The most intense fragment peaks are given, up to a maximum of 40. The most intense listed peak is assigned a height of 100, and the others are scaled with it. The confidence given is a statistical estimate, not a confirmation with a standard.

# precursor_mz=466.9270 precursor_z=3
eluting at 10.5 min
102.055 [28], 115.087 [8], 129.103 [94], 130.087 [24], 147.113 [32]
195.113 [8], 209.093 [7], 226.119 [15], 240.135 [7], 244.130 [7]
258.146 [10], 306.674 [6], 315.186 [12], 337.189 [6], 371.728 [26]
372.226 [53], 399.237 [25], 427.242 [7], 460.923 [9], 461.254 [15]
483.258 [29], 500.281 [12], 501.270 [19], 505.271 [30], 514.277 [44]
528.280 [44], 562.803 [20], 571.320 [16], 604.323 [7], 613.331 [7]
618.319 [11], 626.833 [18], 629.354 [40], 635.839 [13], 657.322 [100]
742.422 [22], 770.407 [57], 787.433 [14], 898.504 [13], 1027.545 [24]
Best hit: RIEEELKEPQK
How sure: confident, 99%
Theoretical neutral mass: 1397.7514 Da
Precursor mass error: +5.5 ppm
Explained intensity: 83%
Protein: Conserved hypothetical archaeal protein (MMP0091, Q6M127)
Position in protein: 173-183
Species: Methanococcus maripaludis
Neutral mass: 1397.759 Da
Order not fixed by the main ion series: R1-E3
Fragment assignments: [(102.055, "imm(E)"), (129.103, "y1-H2O+"), (130.087, "y1-NH3+"), (147.113, "y1+"), (226.119, "internal PQ"), (258.146, "y2-NH3+"), (306.674, "y5-NH3++"), (315.186, "y5++"), (371.728, "y6++"), (372.226, "y3+"), (399.237, "b3+"), (427.242, "y7-H2O++"), (460.923, "p-H2O+++"), (461.254, "p-NH3+++"), (483.258, "y4-H2O+"), (500.281, "a4+"), (501.270, "y4+"), (505.271, "b8-H2O++"), (514.277, "b8++"), (528.280, "b4+"), (562.803, "b9++"), (618.319, "b10-NH3++"), (626.833, "b10++"), (657.322, "b5+"), (770.407, "b6+"), (898.504, "b7+"), (1027.545, "b8+")]

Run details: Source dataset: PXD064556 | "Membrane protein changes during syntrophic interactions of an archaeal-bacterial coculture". The study covers Nitratidesulfovibrio vulgaris str. Hildenborough and Methanococcus maripaludis S2. Sample conditions: material: whole cells; medium: CCMA medium, anaerobic, 37 °C; time: stationary phase. The proteins were cleaved with trypsin. Spectra were acquired by HCD fragmentation; the instrument was Orbitrap Exploris 480.